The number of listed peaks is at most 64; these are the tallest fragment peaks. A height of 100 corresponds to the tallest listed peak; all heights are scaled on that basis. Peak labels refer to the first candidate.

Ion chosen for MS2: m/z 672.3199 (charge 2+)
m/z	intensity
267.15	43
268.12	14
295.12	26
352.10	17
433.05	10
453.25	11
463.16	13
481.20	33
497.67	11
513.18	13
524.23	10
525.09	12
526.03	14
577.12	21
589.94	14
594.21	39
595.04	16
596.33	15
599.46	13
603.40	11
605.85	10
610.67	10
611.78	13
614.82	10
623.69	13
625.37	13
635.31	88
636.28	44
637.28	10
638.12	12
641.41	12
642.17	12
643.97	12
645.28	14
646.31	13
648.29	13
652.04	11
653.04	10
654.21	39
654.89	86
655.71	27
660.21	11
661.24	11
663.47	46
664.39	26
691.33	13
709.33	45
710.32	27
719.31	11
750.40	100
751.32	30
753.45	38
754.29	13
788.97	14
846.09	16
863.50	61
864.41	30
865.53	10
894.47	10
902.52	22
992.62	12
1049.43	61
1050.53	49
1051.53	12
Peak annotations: 635.31 (y5), 750.40 (y6 +D), 863.50 (y7 +I), 992.62 (y8 +E), 1049.43 (y9 +G), 295.12 (b2 +FF), 352.10 (b3 +G), 481.20 (b4 +E), 594.21 (b5 +I), 709.33 (b6 +D), 463.16 (b4-H2O), 691.33 (b6-H2O), 267.15 (a2), 453.25 (a4), 663.47 (prec-H2O²⁺), 595.04 (b5 isotope), 636.28 (y5 isotope), 710.32 (b6 isotope), 751.32 (y6 isotope), 864.41 (y7 isotope), 1050.53 (y9 isotope)
Suggested sequence: FFGEIDPSLM[Dioxidation]R
Match confidence: 85%
Molecular formula: C60H90N14O19S
Error: +1.9 ppm
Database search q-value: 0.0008
Taxon: Homo sapiens
Residues whose order the peaks leave open: P7-R11

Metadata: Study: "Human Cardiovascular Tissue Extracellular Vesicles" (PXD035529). Cleaved with trypsin. The measurements used Orbitrap Fusion Lumos as the mass spectrometer and CID for fragmentation. Expect fragment mass errors of up to 0.5 m/z.